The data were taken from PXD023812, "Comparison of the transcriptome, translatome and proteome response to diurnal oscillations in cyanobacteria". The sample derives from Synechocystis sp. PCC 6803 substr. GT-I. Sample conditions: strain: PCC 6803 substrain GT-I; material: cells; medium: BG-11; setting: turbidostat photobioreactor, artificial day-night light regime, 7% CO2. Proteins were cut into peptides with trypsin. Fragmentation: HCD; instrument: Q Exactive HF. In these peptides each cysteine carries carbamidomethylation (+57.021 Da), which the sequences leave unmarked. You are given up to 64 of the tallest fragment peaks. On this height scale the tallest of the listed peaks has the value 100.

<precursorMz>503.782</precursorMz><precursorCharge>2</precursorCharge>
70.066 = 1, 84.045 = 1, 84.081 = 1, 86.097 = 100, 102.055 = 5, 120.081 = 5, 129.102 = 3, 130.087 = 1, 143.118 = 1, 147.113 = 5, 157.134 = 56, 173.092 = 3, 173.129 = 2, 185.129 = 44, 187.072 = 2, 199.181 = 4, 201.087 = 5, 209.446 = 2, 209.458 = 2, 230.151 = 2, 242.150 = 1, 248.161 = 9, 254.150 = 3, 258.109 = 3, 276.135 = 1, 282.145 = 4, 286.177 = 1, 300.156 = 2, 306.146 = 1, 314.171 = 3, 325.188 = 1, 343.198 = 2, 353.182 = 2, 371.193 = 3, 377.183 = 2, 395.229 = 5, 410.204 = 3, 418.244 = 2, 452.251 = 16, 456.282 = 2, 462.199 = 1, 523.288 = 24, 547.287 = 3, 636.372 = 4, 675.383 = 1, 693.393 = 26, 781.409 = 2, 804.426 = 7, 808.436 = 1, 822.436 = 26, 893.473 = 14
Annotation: 147.113 [y1 +K] | 248.161 [y2 +T] | 395.229 [y3 +F] | 452.251 [y4 +G] | 523.288 [y5 +A] | 636.372 [y6 +I] | 693.393 [y7 +G] | 822.436 [y8 +E] | 893.473 [y9 +A] | 185.129 [b2 +LA] | 314.171 [b3 +E] | 371.193 [b4 +G] | 129.102 [y1-18] | 130.087 [y1-17] | 230.151 [y2-18] | 675.383 [y7-18] | 804.426 [y8-18] | 353.182 [b4-18] | 157.134 [a2] | 286.177 [a3] | 343.198 [a4] | 173.092 [int AE-28] | 187.072 [int EG] | 201.087 [int AE] | 242.150 [int GIA] | 258.109 [int AEG] | 276.135 [int AGF] | 282.145 [int EGI-18] | 300.156 [int EGI] | 306.146 [int GFT] | 377.183 [int AGFT] | 84.045 [imm(E-18)] | 84.081 [imm(K-17)] | 86.097 [imm(L/I)] | 102.055 [imm(E)] | 120.081 [imm(F)]
Leading candidate: LAEGIAGFTK 0.99
PTMs: none
Calculated mass: 1005.5495 Da
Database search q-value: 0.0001
Source protein: Transaldolase (tal, P72797)
Observed mass: 1005.549 Da
Order not shown by the fragments: none